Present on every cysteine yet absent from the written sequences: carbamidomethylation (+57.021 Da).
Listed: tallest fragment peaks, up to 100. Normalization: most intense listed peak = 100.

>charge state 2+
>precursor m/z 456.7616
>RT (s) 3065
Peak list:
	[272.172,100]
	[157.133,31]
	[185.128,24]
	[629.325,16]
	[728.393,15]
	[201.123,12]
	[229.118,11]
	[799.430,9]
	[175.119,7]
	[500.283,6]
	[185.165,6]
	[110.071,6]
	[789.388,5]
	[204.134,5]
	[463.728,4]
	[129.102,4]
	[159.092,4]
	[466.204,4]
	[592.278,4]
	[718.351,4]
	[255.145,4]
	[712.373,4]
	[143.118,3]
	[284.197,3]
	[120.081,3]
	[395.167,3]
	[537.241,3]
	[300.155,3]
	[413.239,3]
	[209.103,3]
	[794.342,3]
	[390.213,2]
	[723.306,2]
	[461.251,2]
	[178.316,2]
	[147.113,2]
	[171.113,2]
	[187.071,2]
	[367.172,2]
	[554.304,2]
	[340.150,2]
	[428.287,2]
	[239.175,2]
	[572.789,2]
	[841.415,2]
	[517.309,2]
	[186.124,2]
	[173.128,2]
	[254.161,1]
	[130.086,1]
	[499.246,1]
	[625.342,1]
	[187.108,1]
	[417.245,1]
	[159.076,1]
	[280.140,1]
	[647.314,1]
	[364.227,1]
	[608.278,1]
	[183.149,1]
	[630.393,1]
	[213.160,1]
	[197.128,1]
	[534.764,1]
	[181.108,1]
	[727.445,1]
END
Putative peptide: LAVEIDPR
Estimated probability: 99%
Modified residues: none; Formula: C40H69N11O13; Mass error: +1.1 ppm; Explained intensity: 68%; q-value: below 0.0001; Neutral mass: 911.509 Da; Order not fixed by the main ion series: I5-D6
Marked peaks:
mz,ion
175.119,y1+
272.172,y2+
500.283,y4+
629.325,y5+
728.393,y6+
799.430,y7+
185.128,b2+
284.197,b3+
413.239,b4+
254.161,y2-H2O+
255.145,y2-NH3+
157.133,a2+
143.118,int. AV-CO
171.113,int. AV
201.123,int. VE-CO
229.118,int. VE
Probable co-eluting peptide: ALDAAHAAADAWGK [z=3] - y1+ 147.113, y2+ 204.134, b3+ 300.155, y3+ 390.213, y4+ 461.251, y6+ 647.314, y7+ 718.351, y8+ 789.388

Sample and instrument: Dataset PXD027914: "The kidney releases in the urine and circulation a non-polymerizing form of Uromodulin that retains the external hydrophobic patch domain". The sample: organism: Homo sapiens; method: Orbitrap Fusion Lumos, trypsin digest, EThcD. Protein cleavage by trypsin. The fragmentation method was HCD.